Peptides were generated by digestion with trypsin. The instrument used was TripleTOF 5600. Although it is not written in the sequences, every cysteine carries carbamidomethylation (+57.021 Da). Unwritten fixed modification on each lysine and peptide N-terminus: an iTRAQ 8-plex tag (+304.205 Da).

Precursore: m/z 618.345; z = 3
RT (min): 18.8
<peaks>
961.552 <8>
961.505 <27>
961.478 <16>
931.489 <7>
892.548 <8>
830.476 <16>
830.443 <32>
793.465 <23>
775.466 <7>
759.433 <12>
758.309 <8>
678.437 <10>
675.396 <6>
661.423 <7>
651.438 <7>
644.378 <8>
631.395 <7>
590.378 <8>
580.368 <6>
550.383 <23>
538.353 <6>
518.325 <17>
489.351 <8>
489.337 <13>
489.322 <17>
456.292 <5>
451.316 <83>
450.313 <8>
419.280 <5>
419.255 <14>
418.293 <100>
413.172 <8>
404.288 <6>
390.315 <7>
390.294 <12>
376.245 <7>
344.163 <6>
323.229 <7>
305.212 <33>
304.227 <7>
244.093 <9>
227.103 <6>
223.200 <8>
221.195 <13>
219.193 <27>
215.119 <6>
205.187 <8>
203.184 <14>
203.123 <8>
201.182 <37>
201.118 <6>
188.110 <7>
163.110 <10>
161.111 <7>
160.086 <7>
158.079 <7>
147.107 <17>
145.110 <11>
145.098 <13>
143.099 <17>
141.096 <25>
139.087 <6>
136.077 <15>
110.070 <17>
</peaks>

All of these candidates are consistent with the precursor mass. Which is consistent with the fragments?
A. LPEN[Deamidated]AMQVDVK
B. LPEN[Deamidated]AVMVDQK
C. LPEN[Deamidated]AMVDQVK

LPEN[Deamidated]AMVDQVK, listed as C. Compare the matched b and y ions: 7 for A, 5 for B and 9 for C.

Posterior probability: 95%
Assignments:
451.316  y1+
550.383  y2+
678.437  y3+
793.465  y4+
892.548  y5+
418.293  b1+
644.378  b3+
759.433  b4+
830.443  b5+
961.505  b6+
661.423  y3-NH3+
775.466  y4-H2O+
390.294  a1+
305.212  cleaved tag